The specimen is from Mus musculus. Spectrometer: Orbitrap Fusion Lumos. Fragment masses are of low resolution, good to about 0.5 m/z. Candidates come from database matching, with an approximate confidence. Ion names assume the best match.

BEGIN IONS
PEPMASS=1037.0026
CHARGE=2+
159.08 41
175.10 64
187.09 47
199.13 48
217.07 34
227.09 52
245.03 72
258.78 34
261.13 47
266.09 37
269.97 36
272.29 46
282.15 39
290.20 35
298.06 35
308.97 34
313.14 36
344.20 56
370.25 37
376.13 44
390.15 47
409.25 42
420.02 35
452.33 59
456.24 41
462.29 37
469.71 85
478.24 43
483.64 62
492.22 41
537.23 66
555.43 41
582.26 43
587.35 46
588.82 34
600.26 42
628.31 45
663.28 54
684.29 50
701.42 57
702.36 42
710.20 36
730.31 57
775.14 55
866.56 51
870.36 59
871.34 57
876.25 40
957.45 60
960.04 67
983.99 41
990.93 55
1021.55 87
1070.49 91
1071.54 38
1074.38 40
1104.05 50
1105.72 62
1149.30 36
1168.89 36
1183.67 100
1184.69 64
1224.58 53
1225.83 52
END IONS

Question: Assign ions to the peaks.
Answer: [(1183.67, "y10"), (1070.49, "y9"), (245.03, "b2"), (537.23, "y4"), (175.10, "y1"), (1184.69, "y10 M+1"), (957.45, "y8"), (870.36, "y7"), (344.20, "b3"), (663.28, "b6"), (684.29, "y5"), (409.25, "y3"), (1071.54, "y9 M+1"), (217.07, "a2")]

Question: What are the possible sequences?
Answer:
1. DEVM[Oxidation]GDNLLLSSVFQFSR: firm

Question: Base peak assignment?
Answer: m/z 1183.67 corresponds to y10, i.e. the last 10 residues (LLSSVFQFSR), charge 1+.

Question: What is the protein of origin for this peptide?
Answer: Centrosomal protein of 170 kDa (Cep170, Q6A065), residues 1409 to 1426.